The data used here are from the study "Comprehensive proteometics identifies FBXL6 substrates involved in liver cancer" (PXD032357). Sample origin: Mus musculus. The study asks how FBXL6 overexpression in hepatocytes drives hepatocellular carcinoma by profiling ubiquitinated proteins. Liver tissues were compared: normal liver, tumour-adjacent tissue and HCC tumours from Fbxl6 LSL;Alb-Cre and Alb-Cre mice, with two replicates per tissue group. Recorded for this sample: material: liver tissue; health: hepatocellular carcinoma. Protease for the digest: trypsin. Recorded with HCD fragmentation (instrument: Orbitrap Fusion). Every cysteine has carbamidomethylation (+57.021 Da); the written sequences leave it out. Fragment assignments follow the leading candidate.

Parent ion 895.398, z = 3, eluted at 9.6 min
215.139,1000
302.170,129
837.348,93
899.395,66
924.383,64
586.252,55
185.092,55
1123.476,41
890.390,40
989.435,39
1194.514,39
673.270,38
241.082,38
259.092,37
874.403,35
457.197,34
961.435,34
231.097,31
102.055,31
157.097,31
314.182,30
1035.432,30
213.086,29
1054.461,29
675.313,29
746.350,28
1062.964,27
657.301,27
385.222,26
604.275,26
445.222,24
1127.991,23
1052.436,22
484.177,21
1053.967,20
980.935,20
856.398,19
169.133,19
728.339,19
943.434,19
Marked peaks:
215.139: y_2+
302.170: y_3+
231.097: b_2+
604.275: b_4+
675.313: b_5+
746.350: b_6+
874.403: b_7+
961.435: b_8+
899.395: b_16++
1062.964: b_19++
213.086: b_2-H2O+
657.301: b_5-H2O+
728.339: b_6-H2O+
856.398: b_7-H2O+
943.434: b_8-H2O+
890.390: b_16-H2O++
989.435: b_18-H2O++
1053.967: b_19-H2O++
1054.461: b_19-NH3++
102.055: a_1+
157.097: int SP-CO
185.092: int SP
241.082: int EE-H2O
259.092: int EE
314.182: int K(gg)A
385.222: int K(gg)AA
445.222: int MK(gg)A
673.270: int PTEEES
Best match: ETMK(gg)AAQSPQQHSSGDPTEEESPV
How sure: fairly confident
Lower-ranked matches: none close
Molecular formula: C108H170N32O46S
Bonds covered: 10 of 23
Protein match: Monocarboxylate transporter 1 (Slc16a1, P53986)
Location: 470-493
Species: Mus musculus
Neutral mass: 2683.172 Da
Residues the ladder does not order: E1-T2, M3-K4, P9-D16, P17-E19, P23-V24